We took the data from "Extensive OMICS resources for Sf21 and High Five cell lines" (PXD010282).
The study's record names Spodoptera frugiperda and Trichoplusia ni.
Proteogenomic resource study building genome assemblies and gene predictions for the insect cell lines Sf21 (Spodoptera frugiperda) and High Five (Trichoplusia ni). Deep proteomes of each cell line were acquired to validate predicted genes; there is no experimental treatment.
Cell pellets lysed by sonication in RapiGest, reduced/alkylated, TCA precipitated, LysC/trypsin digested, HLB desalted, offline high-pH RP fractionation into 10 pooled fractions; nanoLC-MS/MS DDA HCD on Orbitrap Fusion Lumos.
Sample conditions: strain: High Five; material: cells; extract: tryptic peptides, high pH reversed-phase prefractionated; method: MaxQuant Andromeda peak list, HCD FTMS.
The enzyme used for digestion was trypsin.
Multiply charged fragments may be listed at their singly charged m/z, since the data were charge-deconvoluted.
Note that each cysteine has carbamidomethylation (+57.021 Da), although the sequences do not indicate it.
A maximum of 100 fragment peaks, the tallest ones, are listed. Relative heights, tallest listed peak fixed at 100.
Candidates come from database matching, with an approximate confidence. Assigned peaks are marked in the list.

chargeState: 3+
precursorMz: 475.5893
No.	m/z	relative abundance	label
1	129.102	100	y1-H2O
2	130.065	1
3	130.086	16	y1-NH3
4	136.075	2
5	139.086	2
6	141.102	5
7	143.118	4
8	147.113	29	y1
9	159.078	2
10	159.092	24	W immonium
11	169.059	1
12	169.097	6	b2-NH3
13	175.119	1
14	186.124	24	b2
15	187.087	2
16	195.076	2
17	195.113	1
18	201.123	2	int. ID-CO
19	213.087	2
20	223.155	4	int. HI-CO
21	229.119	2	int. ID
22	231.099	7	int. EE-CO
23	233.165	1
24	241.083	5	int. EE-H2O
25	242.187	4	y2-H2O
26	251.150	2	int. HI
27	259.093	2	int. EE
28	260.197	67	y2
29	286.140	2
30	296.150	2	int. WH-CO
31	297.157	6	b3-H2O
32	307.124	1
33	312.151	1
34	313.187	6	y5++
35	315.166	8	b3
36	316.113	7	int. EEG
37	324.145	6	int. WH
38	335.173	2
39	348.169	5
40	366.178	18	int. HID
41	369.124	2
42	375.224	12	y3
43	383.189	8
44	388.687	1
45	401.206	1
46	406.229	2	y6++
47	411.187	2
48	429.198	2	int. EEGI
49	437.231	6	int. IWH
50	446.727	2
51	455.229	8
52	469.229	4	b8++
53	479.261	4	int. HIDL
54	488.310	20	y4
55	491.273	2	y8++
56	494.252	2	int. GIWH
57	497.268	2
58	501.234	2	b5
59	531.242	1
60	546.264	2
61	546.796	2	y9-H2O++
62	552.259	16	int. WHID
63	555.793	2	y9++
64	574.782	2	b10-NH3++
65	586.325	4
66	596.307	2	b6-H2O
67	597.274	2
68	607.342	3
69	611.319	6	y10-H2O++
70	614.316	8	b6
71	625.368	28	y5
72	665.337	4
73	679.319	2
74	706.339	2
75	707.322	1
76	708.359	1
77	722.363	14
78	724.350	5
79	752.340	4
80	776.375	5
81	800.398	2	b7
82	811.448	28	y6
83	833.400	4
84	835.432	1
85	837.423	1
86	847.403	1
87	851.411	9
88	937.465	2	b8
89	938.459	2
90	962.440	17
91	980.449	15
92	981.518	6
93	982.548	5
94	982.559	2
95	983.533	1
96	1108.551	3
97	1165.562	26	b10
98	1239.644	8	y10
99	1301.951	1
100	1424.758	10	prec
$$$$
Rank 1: GKEEGIWHIDLK
Match confidence: confident
Calculated mass: 1423.7460 Da
Explained intensity: 75%
Cleavages seen: 10 of 11
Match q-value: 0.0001
From protein: Hydroxysteroid dehydrogenase-like protein 2 (LOC113494723, A0A7E5VKX6)
Residues: 356-367
Residues whose order the peaks leave open: G1-K2